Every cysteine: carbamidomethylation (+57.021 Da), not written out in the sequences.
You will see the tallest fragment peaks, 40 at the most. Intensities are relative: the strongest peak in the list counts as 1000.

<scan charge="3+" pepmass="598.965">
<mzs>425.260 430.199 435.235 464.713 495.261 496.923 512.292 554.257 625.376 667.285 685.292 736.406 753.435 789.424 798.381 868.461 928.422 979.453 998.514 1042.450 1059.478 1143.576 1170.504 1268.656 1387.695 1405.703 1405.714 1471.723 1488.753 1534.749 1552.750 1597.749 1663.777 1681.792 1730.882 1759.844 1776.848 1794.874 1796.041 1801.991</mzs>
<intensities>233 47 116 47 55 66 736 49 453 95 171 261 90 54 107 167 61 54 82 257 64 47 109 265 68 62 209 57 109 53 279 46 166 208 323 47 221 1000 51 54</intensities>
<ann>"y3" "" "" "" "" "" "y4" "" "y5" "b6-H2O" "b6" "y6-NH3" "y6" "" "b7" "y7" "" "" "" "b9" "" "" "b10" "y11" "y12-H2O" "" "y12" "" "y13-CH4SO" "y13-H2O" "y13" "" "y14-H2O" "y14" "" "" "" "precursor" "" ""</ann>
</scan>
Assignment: IEM[Oxidation]HGTLEDQLSHLR 99%
Mods: oxidation on M3
Elemental formula: C75H123N23O26S
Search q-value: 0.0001
Source protein: Alpha-actinin-1 (Actn1, Q7TPR4)
Taxon: Mus musculus
Observed mass: 1793.873 Da
Residues the ladder does not order: G5-T6, H13-R15

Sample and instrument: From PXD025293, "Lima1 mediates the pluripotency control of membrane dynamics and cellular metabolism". Taxon: Mus musculus. Conditions of this sample: treatment: proximity-dependent biotinylation of Lima1 interactors; extract: anti-biotin antibody enrichment of biotinylated peptides. Protease used: trypsin. Spectra were acquired on timsTOF Pro. Charge deconvolution was applied to those fragments whose charge was readable.